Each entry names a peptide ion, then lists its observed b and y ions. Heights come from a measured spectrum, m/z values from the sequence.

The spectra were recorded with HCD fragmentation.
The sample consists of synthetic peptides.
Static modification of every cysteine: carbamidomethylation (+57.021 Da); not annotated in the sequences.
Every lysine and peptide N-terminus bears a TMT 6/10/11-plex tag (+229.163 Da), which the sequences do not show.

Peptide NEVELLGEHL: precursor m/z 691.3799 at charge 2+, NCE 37
-----
- 132.102 / 0.07 = y(1)
- 269.161 / 0.88 = y(2)
- 344.213 / 0.09 = b(1)
- 398.203 / 0.06 = y(3)
- 455.225 / 0.22 = y(4)
- 473.256 / 0.40 = b(2)
- 568.309 / 0.05 = y(5)
- 572.324 / 0.25 = b(3)
- 625.833 / 0.21 = b(9)++
- 701.367 / 1.00 = b(4)
- 814.451 / 0.78 = b(5)
- 909.504 / 0.06 = y(8)
- 927.535 / 0.30 = b(6)
- 984.556 / 0.42 = b(7)
- 1113.599 / 0.48 = b(8)
-----

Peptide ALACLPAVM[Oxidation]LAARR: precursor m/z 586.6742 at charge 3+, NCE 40
-----
- 175.119 / 0.41 = y(1)
- 237.151 / 0.03 = y(4)++
- 293.693 / 0.06 = y(5)++
- 301.207 / 0.19 = b(1)
- 331.220 / 0.02 = y(2)
- 402.257 / 0.04 = y(3)
- 414.291 / 0.28 = b(2)
- 473.294 / 0.08 = y(4)
- 485.328 / 0.60 = b(3)
- 500.790 / 0.02 = y(9)++
- 645.359 / 1.00 = b(4)
- 733.414 / 0.06 = y(6)
- 758.443 / 0.66 = b(5)
- 855.496 / 0.02 = b(6)
- 926.533 / 0.16 = b(7)
- 1000.572 / 0.02 = y(9)
- 1025.602 / 0.03 = b(8)
-----

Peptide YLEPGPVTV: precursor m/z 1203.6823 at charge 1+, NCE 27
-----
- 393.234 / 0.10 = b(1)
- 415.255 / 0.03 = y(4)
- 472.277 / 0.02 = y(5)
- 506.318 / 0.15 = b(2)
- 569.329 / 0.55 = y(6)
- 635.360 / 1.00 = b(3)
- 698.372 / 0.04 = y(7)
- 732.413 / 0.07 = b(4)
- 789.434 / 0.13 = b(5)
- 811.456 / 0.02 = y(8)
- 985.556 / 0.14 = b(7)
- 1086.603 / 0.09 = b(8)
-----

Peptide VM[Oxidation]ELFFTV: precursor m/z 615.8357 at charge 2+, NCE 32
-----
- 118.086 / 0.07 = y(1)
- 219.134 / 0.57 = y(2)
- 329.239 / 0.04 = b(1)
- 366.202 / 0.04 = y(3)
- 476.274 / 0.04 = b(2)
- 605.317 / 0.38 = b(3)
- 718.401 / 0.68 = b(4)
- 865.469 / 1.00 = b(5)
- 1012.538 / 0.31 = b(6)
- 1113.585 / 0.02 = b(7)
-----

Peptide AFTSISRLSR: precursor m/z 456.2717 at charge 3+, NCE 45
-----
- 175.119 / 1.00 = y(1)
- 262.151 / 0.18 = y(2)
- 301.207 / 0.95 = b(1)
- 309.688 / 0.02 = y(5)++
- 375.235 / 0.25 = y(3)
- 409.746 / 0.09 = y(7)++
- 448.276 / 0.62 = b(2)
- 460.270 / 0.05 = y(8)++
- 496.790 / 0.02 = b(7)++
- 533.804 / 0.06 = y(9)++
- 549.323 / 0.43 = b(3)
- 636.355 / 0.30 = b(4)
- 731.452 / 0.03 = y(6)
- 749.440 / 0.02 = b(5)
- 818.484 / 0.03 = y(7)
- 919.532 / 0.03 = y(8)
-----